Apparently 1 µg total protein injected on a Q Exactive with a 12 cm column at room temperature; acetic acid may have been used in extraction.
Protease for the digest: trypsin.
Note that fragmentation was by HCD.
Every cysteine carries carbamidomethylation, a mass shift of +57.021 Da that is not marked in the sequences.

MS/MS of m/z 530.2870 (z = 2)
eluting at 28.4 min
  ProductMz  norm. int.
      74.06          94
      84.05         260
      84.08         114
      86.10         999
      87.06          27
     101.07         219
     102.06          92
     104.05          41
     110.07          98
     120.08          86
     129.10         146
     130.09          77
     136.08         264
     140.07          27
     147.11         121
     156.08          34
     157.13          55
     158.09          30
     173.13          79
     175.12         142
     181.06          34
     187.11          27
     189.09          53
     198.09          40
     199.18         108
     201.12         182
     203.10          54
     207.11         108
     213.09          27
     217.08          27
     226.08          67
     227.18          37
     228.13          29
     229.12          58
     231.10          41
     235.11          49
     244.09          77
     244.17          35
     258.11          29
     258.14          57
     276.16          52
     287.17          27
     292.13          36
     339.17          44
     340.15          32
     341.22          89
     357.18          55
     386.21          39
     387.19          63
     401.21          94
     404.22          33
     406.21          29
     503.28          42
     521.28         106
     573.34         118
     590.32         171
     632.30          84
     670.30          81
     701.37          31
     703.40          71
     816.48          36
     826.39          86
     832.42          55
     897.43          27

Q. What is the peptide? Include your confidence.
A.
* QDLLSVQEK (0.99)

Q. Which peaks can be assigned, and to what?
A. 84.05 [immonium E-H2O], 84.08 [immonium K-NH3], 86.10 [immonium L/I], 101.07 [a1], 102.06 [immonium E], 129.10 [y1-H2O], 130.09 [y1-NH3], 147.11 [y1], 173.13 [LS-CO internal], 187.11 [SV internal], 199.18 [LL-CO internal], 201.12 [LS internal], 226.08 [b2-H2O], 227.18 [LL internal], 228.13 [VQ internal], 229.12 [DL internal], 244.09 [b2], 258.11 [QE internal], 258.14 [y2-H2O], 276.16 [y2], 339.17 [b3-H2O], 340.15 [b3-NH3], 357.18 [b3], 386.21 [y3-H2O], 387.19 [y3-NH3], 404.22 [y3], 503.28 [y4], 521.28 [parent-H2O^2], 590.32 [y5], 703.40 [y6], 816.48 [y7]
Apparently also in the isolation window: YAGVSTCFR, charge 2, m/z 530.75; its peaks: 175.12 [y1], 235.11 [b2], 292.13 [b3], 670.30 [y5], 826.39 [y7], 897.43 [y8]